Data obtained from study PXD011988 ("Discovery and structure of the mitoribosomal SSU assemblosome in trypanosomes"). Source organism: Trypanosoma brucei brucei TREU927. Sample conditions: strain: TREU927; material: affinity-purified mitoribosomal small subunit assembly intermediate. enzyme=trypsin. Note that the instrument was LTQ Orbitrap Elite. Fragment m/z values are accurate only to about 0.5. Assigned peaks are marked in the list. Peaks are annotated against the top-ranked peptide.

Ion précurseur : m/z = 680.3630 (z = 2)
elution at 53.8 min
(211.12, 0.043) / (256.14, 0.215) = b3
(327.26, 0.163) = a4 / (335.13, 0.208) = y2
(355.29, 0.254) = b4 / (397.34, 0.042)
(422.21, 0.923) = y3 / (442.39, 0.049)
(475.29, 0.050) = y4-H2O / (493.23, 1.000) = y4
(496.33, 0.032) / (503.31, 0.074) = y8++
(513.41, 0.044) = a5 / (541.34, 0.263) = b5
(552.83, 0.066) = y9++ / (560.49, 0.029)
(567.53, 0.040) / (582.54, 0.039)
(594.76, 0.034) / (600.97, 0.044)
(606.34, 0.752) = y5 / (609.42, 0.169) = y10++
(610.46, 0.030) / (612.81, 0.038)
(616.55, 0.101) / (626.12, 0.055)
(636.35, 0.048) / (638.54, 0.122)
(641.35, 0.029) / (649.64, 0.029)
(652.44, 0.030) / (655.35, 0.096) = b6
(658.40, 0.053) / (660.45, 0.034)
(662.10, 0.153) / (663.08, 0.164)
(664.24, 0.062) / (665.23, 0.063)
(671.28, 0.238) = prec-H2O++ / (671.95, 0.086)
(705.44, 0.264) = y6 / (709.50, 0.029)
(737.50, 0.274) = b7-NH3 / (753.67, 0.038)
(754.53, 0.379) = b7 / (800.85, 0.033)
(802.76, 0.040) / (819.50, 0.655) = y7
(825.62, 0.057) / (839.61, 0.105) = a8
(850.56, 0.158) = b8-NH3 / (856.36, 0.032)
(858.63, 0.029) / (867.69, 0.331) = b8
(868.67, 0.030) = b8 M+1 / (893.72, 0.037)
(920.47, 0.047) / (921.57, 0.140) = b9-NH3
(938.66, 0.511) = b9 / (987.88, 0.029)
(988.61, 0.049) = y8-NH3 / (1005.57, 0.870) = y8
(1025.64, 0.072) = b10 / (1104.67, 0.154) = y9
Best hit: AALVWNVLASC(cam)R [high, 99%]
Share of listed intensity explained: 82%
Cleavages seen: 9 of 11
Taxon: Trypanosoma brucei
Observed mass: 1358.711 Da
Order not shown by the fragments: C11-R12